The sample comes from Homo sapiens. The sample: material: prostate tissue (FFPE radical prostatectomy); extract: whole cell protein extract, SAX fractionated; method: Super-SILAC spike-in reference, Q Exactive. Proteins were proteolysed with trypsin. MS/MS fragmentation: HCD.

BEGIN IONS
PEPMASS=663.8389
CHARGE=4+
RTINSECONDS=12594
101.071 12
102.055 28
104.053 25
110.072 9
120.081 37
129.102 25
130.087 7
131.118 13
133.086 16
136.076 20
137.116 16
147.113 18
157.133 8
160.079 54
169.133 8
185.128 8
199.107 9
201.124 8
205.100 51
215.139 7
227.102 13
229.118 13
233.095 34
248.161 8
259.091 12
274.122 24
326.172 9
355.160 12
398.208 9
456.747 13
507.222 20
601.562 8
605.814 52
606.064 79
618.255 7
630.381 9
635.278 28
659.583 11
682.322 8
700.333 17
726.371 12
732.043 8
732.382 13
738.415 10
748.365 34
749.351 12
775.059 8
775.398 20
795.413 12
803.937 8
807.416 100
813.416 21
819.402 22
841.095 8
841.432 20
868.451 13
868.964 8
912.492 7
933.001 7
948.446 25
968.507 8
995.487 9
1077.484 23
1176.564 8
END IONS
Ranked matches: {"MTPEQMAKEMSEFLSRGPAVLATK": "90%"}
Elemental formula: C114H190N30O36S3; Theoretical neutral mass: 2651.3121 Da; Mass error: +5.4 ppm; Explained intensity: 53%; Organism: Homo sapiens; Observed mass: 2651.326 Da; Stretches of unproven order: Q5-K8, S11-E12, F13-A22
Annotation: 101.071 [imm(Q)] | 102.055 [imm(E)] | 104.053 [imm(M)] | 120.081 [imm(F)] | 129.102 [y(1)-H2O] | 130.087 [y(1)-NH3] | 147.113 [y(1)] | 205.100 [a(2)] | 233.095 [b(2)] | 248.161 [y(2)] | 355.160 [int PEQ] | 605.814 [y(22)++++] | 606.064 [y(22)++++ 13C] | 630.381 [y(12)++] | 659.583 [precursor-NH3++++] | 732.043 [y(20)+++] | 732.382 [y(20)+++ 13C] | 738.415 [y(14)++] | 775.059 [y(21)+++] | 775.398 [y(21)+++ 13C] | 795.413 [y(15)-NH3++] | 803.937 [y(15)++] | 807.416 [y(22)+++] | 841.095 [y(23)+++] | 841.432 [y(23)+++ 13C] | 868.451 [y(16)++]